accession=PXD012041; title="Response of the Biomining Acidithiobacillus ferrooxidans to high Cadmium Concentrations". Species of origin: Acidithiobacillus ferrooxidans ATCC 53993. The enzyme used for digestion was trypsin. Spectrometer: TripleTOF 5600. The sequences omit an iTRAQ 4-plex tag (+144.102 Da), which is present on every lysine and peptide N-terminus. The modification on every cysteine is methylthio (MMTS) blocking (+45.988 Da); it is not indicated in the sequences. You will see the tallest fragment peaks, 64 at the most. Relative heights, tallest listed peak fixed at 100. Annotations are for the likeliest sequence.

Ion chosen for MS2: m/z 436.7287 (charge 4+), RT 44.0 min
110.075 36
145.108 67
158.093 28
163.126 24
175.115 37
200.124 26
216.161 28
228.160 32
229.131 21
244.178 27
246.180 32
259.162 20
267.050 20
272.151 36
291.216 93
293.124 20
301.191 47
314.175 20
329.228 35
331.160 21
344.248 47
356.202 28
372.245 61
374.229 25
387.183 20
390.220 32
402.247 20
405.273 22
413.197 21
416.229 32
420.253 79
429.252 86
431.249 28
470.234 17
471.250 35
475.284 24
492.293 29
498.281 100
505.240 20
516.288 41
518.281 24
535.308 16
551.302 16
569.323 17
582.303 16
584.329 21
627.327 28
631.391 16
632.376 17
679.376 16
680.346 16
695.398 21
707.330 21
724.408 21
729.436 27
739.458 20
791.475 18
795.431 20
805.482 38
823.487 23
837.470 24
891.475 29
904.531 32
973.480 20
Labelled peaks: 291.216 -> y1 +K | 420.253 -> y2 +E | 823.487 -> y4 +MK | 244.178 -> b1 +V | 429.252 -> b4 +GAG | 516.288 -> b5 +S | 402.247 -> y2-H2O | 805.482 -> y4-H2O | 498.281 -> b5-H2O | 627.327 -> b6-H2O | 344.248 -> a3 | 145.108 -> whole tag
Likeliest peptide: VGAGSEM(ox)EMKEK (80%); alternatively VGAGSEMEM(ox)KEK (20%)
Same sequence; the site is what is uncertain.
Organism: Acidithiobacillus ferrooxidans